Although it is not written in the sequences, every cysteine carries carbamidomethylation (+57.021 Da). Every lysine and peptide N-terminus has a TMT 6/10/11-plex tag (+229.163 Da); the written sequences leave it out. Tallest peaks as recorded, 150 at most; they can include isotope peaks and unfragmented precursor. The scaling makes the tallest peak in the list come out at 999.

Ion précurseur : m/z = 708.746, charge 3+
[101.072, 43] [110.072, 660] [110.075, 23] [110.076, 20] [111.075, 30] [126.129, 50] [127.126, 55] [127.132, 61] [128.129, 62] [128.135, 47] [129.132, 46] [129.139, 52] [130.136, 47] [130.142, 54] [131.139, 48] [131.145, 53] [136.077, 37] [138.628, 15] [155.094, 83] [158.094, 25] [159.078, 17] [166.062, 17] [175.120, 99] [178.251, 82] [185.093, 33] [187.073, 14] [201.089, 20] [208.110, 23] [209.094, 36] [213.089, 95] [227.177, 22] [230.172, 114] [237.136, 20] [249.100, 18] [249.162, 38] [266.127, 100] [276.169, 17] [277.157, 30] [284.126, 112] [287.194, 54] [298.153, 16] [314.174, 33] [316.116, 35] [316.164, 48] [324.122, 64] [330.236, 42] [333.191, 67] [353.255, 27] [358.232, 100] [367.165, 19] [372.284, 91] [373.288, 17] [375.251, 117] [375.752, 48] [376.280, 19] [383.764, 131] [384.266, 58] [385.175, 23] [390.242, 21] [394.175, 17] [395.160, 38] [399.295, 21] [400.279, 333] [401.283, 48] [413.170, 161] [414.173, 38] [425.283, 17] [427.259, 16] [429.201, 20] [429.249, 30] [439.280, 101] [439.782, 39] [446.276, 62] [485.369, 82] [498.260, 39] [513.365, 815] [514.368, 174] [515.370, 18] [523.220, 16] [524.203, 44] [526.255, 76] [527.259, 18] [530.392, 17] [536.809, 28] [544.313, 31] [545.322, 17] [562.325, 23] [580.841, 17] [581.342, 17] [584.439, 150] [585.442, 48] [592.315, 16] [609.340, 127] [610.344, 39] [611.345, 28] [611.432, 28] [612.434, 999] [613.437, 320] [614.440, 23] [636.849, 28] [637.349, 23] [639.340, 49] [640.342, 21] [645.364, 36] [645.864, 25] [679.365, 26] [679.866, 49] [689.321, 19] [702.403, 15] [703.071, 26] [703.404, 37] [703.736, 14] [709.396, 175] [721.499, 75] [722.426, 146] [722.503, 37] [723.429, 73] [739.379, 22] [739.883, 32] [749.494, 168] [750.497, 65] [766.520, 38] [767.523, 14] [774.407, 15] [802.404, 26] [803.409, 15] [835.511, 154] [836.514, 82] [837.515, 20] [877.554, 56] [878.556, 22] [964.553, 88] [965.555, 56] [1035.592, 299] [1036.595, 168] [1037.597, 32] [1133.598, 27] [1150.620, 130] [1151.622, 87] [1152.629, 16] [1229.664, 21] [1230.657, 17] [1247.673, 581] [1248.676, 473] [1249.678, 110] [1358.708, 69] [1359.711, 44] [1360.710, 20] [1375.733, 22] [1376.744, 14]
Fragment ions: 175.120 y1 +R, 276.169 y2 +T, 333.191 y3 +G, 446.276 y4 +I, 609.340 y5 +Y, 722.426 y6 +L, 835.511 y7 +I, 964.553 y8 +E, 1035.592 y9 +A, 1150.620 y10 +D, 1247.673 y11 +P, 1375.733 y12 +Q, 287.194 b1 +G, 400.279 b2 +I, 513.365 b3 +L, 612.434 b4 +V, 749.494 b5 +H, 375.251 b5(2+), 877.554 b6 +Q, 439.280 b6(2+), 580.841 b9(2+) +PDA, 645.364 b10(2+) +E, 158.094 y1-NH3, 316.164 y3-NH3, 429.249 y4-NH3, 592.315 y5-NH3, 1133.598 y10-NH3, 1229.664 y11-H2O, 1358.708 y12-NH3, 679.365 y12-H2O(2+), 536.809 b8-NH3(2+), 636.849 b10-NH3(2+), 372.284 a2, 485.369 a3, 584.439 a4, 721.499 a5, 703.071 precursor-NH3(3+), 159.078 int. GT, 185.093 int. PD-CO, 187.073 int. DA, 201.089 int. AE, 213.089 int. PD, 227.177 int. IL, 237.136 int. VH, 249.162 int. LY-CO, 266.127 int. HQ, 277.157 int. LY, 284.126 int. PDA, 314.174 int. AEI, 316.116 int. DAE, 390.242 int. ILY, 413.170 int. PDAE, 427.259 int. AEIL, 429.201 int. DAEI, 526.255 int. PDAEI, 639.340 int. PDAEIL, 101.072 imm. Q, 110.072 imm. H, 136.077 imm. Y, 230.172 tag ion, 126.129 reporter, 127.126 reporter, 127.132 reporter, 128.129 reporter, 128.135 reporter, 129.132 reporter, 129.139 reporter, 130.136 reporter, 130.142 reporter, 131.139 reporter, 131.145 reporter, 111.075 imm. H+i, 373.288 a2+i, 375.752 b5(2+)+i, 401.283 b2+i, 414.173 int. PDAE+i, 439.782 b6(2+)+i, 514.368 b3+i, 515.370 b3+2i, 527.259 int. PDAEI+i, 581.342 b9(2+)+i, 585.442 a4+i, 610.344 y5+i, 611.345 y5+2i, 613.437 b4+i, 614.440 b4+2i, 637.349 b10-NH3(2+)+i, 640.342 int. PDAEIL+i, 645.864 b10(2+)+i, 703.404 precursor-NH3(3+)+i, 703.736 precursor-NH3(3+)+2i, 722.503 a5+i, 723.429 y6+i, 750.497 b5+i, 836.514 y7+i, 837.515 y7+2i, 878.556 b6+i, 965.555 y8+i, 1036.595 y9+i, 1037.597 y9+2i, 1151.622 y10+i, 1152.629 y10+2i, 1230.657 y11-H2O+i, 1248.676 y11+i, 1249.678 y11+2i, 1359.711 y12-NH3+i, 1360.710 y12-NH3+2i, 1376.744 y12+i
Sequence: GILVHQPDAEILYIGTR
Reliability: 99%
Modifications: only the fixed ones; Elemental formula: C94[13C]4H159N24[15N]O27; Explained intensity: 87%; Bond coverage: 16 of 16; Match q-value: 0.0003; Protein: UDP-N-acetylglucosamine--N-acetylmuramyl-(pentapeptide) pyrophosphoryl-undecaprenol N-acetylglucosamine transferase (murG, B8FT56); Position in protein: 23-39; Order taken from the database: none

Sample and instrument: The sample was taken from Desulfitobacterium hafniense DCB-2. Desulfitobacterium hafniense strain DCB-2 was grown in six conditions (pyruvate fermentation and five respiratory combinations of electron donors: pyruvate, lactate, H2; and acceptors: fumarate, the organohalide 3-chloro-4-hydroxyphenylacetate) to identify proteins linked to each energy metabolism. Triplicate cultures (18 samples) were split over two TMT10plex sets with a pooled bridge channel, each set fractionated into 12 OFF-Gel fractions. The enzyme used for digestion was trypsin. Peptides were fragmented with HCD and the spectra were recorded on Orbitrap Fusion Lumos.